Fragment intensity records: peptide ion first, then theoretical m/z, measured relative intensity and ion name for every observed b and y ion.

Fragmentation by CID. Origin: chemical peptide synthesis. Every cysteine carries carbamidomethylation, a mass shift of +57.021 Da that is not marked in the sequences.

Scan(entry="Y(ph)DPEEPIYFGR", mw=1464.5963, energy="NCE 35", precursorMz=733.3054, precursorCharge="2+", peaks=[(232.14, 20, "y2"), (379.21, 90, "y3"), (542.27, 130, "y4"), (554.28, 1000, "y9^2+"), (585.16, 110, "b4"), (611.79, 10, "y10^2+"), (714.20, 430, "b5"), (752.41, 740, "y6"), (881.45, 210, "y7"), (924.34, 100, "b7"), (1010.49, 20, "y8"), (1087.40, 100, "b8"), (1107.55, 50, "y9"), (1234.47, 80, "b9")])

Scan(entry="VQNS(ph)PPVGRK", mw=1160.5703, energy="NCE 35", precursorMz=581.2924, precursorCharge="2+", peaks=[(228.13, 150, "b2"), (303.21, 20, "y2"), (327.21, 10, "y6^2+"), (342.18, 70, "b3"), (360.24, 70, "y3"), (410.71, 510, "y7^2+"), (459.30, 40, "y4"), (467.73, 60, "y8^2+"), (508.24, 70, "b9^2+"), (509.18, 70, "b4"), (531.76, 20, "y9^2+"), (556.36, 90, "y5"), (653.41, 1000, "y6"), (802.35, 30, "b7"), (820.41, 50, "y7"), (934.45, 60, "y8"), (1015.47, 20, "b9")])

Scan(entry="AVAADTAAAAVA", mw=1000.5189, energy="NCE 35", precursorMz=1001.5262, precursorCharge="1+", peaks=[(600.30, 20, "b7"), (671.34, 70, "b8"), (742.37, 160, "b9"), (813.41, 510, "b10"), (912.48, 1000, "b11"), (930.49, 20, "y11")])

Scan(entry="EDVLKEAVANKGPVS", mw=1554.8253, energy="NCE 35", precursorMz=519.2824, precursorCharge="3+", peaks=[(205.12, 31, "y2"), (245.08, 31, "b2"), (301.17, 31, "y6^2+"), (302.17, 31, "y3"), (336.69, 231, "y7^2+"), (344.15, 31, "b3"), (359.19, 138, "y4"), (386.22, 138, "y8^2+"), (393.21, 31, "b7^2+"), (421.74, 15, "y9^2+"), (442.74, 108, "b8^2+"), (457.23, 62, "b4"), (478.26, 231, "b9^2+"), (486.26, 46, "y10^2+"), (487.29, 62, "y5"), (550.31, 200, "y11^2+"), (599.33, 46, "b11^2+"), (601.33, 492, "y6"), (606.85, 123, "y12^2+"), (627.84, 31, "b12^2+"), (656.39, 185, "y13^2+"), (672.37, 831, "y7"), (676.36, 31, "b13^2+"), (725.90, 1000, "b14^2+"), (771.44, 77, "y8"), (785.40, 62, "b7"), (884.47, 62, "b8")])

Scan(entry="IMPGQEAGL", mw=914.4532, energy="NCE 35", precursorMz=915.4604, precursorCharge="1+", peaks=[(656.31, 20, "b6"), (671.34, 1000, "y7"), (727.34, 60, "b7"), (784.37, 40, "b8"), (802.38, 10, "y8")])

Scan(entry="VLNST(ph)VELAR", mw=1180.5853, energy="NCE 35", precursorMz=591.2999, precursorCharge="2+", peaks=[(175.12, 60, "y1"), (213.16, 140, "b2"), (246.16, 110, "y2"), (294.18, 20, "y5^2+"), (327.20, 90, "b3"), (359.24, 270, "y3"), (384.69, 40, "y6^2+"), (414.23, 50, "b4"), (428.20, 50, "y7^2+"), (485.22, 450, "y8^2+"), (488.28, 890, "y4"), (541.77, 1000, "y9^2+"), (587.35, 30, "y5"), (694.32, 80, "b6"), (768.37, 80, "y6"), (823.36, 70, "b7"), (855.40, 160, "y7"), (936.44, 80, "b8"), (969.44, 440, "y8"), (1007.48, 60, "b9")])

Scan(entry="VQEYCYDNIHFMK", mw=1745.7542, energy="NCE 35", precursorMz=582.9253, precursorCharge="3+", peaks=[(228.13, 100, "b2"), (357.18, 30, "b3"), (395.21, 20, "y6^2+"), (425.22, 30, "y3"), (452.72, 20, "y7^2+"), (534.25, 30, "y8^2+"), (562.28, 60, "y4"), (614.27, 80, "y9^2+"), (680.27, 20, "b5"), (695.80, 210, "y10^2+"), (735.31, 30, "b11^2+"), (760.32, 1000, "y11^2+"), (789.41, 30, "y6"), (824.35, 120, "y12^2+"), (904.43, 20, "y7"), (1067.50, 20, "y8")])

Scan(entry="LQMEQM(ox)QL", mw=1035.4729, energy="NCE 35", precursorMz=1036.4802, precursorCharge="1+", peaks=[(373.19, 10, "b3"), (407.20, 200, "y3"), (502.23, 70, "b4"), (535.25, 240, "y4"), (630.29, 310, "b5"), (664.30, 310, "y5"), (777.33, 650, "b6"), (795.34, 790, "y6"), (905.39, 1000, "b7"), (923.40, 100, "y7")])

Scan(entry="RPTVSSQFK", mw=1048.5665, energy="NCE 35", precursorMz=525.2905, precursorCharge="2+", peaks=[(254.16, 120, "b2"), (255.14, 20, "y4^2+"), (294.18, 330, "y2"), (314.67, 40, "b6^2+"), (355.21, 30, "b3"), (378.70, 50, "b7^2+"), (422.24, 30, "y3"), (447.24, 20, "y8^2+"), (452.24, 110, "b8^2+"), (454.28, 120, "b4"), (509.27, 70, "y4"), (541.31, 110, "b5"), (596.30, 80, "y5"), (628.34, 190, "b6"), (695.37, 50, "y6"), (756.40, 1000, "b7"), (796.42, 80, "y7"), (893.47, 330, "y8"), (903.47, 720, "b8")])

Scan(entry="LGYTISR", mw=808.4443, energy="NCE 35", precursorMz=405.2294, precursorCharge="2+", peaks=[(171.11, 320, "b2"), (175.12, 100, "y1"), (262.15, 300, "y2"), (320.18, 600, "y5^2+"), (334.18, 280, "b3"), (348.69, 10, "y6^2+"), (375.24, 500, "y3"), (435.22, 170, "b4"), (476.28, 1000, "y4"), (548.31, 90, "b5"), (635.34, 20, "b6"), (639.35, 1000, "y5"), (696.37, 590, "y6")])

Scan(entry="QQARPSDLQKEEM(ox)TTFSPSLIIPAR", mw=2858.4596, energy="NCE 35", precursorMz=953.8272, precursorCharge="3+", peaks=[(341.73, 24, "y6^2+"), (343.21, 188, "y3"), (392.19, 24, "b7^2+"), (433.78, 24, "y8^2+"), (456.29, 200, "y4"), (477.29, 24, "y9^2+"), (484.26, 59, "b4"), (512.76, 24, "b9^2+"), (550.83, 24, "y10^2+"), (569.38, 106, "y5"), (576.81, 35, "b10^2+"), (581.32, 12, "b5"), (601.35, 12, "y11^2+"), (641.33, 106, "b11^2+"), (668.35, 59, "b6"), (682.46, 106, "y6"), (705.85, 82, "b12^2+"), (725.39, 47, "y13^2+"), (769.49, 106, "y7"), (779.37, 129, "b13^2+"), (783.37, 376, "b7"), (789.91, 59, "y14^2+"), (829.89, 71, "b14^2+"), (854.43, 118, "y15^2+"), (866.55, 1000, "y8"), (880.42, 235, "b15^2+"), (896.46, 224, "b8"), (918.48, 153, "y16^2+"), (982.51, 35, "y17^2+"), (997.47, 200, "b17^2+"), (1024.52, 341, "b9"), (1039.05, 188, "y18^2+"), (1045.99, 47, "b18^2+"), (1089.51, 106, "b19^2+"), (1096.57, 71, "y19^2+"), (1100.65, 624, "y10"), (1140.08, 35, "y20^2+"), (1146.05, 47, "b20^2+"), (1152.61, 106, "b10"), (1188.61, 129, "y21^2+"), (1201.69, 365, "y11"), (1202.59, 376, "b21^2+"), (1259.14, 365, "b22^2+"), (1266.66, 47, "y22^2+"), (1281.65, 47, "b11"), (1302.74, 271, "y12"), (1343.18, 47, "b24^2+"), (1366.21, 24, "y24^2+"), (1410.70, 35, "b12"), (1449.78, 141, "y13"), (1578.82, 59, "y14"), (1707.86, 59, "y15")])

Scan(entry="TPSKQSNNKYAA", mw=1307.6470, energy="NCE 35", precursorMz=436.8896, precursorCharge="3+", peaks=[(199.11, 119, "b2"), (315.17, 17, "b6^2+"), (324.16, 34, "y3"), (340.67, 51, "y6^2+"), (372.19, 17, "b7^2+"), (384.19, 17, "y7^2+"), (414.23, 68, "b4"), (429.21, 51, "b8^2+"), (452.25, 34, "y4"), (493.26, 17, "b9^2+"), (512.26, 51, "y9^2+"), (555.78, 1000, "y10^2+"), (566.29, 136, "y5"), (574.79, 102, "b10^2+"), (604.31, 305, "y11^2+"), (610.31, 186, "b11^2+"), (629.33, 17, "b6")])

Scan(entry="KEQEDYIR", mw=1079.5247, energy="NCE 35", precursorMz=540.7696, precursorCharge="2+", peaks=[(175.12, 130, "y1"), (258.14, 70, "b2"), (288.20, 80, "y2"), (386.20, 30, "b3"), (451.27, 800, "y3"), (476.72, 10, "y7^2+"), (515.25, 80, "b4"), (566.29, 270, "y4"), (630.27, 390, "b5"), (695.34, 280, "y5"), (793.34, 50, "b6"), (823.39, 810, "y6"), (906.42, 110, "b7"), (952.44, 1000, "y7")])

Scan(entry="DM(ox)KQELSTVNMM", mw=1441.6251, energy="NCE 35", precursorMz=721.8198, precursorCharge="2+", peaks=[(263.07, 30, "b2"), (281.10, 80, "y2"), (381.18, 20, "b6^2+"), (391.16, 20, "b3"), (395.14, 160, "y3"), (424.69, 10, "b7^2+"), (475.22, 20, "b8^2+"), (494.21, 70, "y4"), (519.22, 50, "b4"), (524.75, 30, "b9^2+"), (581.77, 270, "b10^2+"), (590.79, 140, "y10^2+"), (595.26, 160, "y5"), (647.29, 1000, "b11^2+"), (648.27, 240, "b5"), (664.31, 370, "y11^2+"), (682.29, 450, "y6"), (761.35, 640, "b6"), (795.37, 140, "y7"), (848.38, 250, "b7"), (924.42, 80, "y8"), (949.43, 110, "b8"), (1048.50, 420, "b9"), (1052.48, 60, "y9"), (1162.54, 150, "b10"), (1180.57, 70, "y10"), (1293.58, 20, "b11")])